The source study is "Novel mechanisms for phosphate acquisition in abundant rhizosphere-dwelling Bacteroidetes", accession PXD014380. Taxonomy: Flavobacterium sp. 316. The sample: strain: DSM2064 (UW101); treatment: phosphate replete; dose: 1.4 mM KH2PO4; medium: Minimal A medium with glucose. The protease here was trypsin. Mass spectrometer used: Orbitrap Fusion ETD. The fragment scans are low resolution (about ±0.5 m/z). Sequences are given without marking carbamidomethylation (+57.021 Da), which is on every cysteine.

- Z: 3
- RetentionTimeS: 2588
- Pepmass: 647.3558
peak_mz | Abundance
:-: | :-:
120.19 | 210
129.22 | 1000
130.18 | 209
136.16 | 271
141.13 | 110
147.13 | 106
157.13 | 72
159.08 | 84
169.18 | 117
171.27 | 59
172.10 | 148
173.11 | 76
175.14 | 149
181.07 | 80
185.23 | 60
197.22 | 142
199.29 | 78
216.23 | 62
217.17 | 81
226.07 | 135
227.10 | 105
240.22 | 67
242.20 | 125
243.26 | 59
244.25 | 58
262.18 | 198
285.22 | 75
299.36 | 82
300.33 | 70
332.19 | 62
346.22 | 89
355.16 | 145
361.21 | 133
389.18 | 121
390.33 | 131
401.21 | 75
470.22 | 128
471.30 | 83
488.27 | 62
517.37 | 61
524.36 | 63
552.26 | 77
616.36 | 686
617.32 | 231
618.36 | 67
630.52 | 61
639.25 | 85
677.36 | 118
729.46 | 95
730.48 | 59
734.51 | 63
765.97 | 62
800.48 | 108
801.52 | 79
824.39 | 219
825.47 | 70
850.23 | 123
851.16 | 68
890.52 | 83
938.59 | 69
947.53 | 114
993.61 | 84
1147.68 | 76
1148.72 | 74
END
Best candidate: K[+14.0157]VPAGYYSLFAIPEKDK
Probability correct: 0.70
Other possibilities: other, probability 0.30
Precursor neutral mass: 1939.046 Da
Peak identities:
129.22 y1-H2O
616.36 y5
136.16 immonium Y
617.32 y5 13C
120.19 immonium F
262.18 y2
390.33 y3
242.20 b2
850.23 y15++
947.53 y8
800.48 y7
147.13 y1
729.46 y6
993.61 b9
890.52 y16-H2O++
1147.68 y10
488.27 b9-H2O++
765.97 y13++
630.52 b6
730.48 y6 13C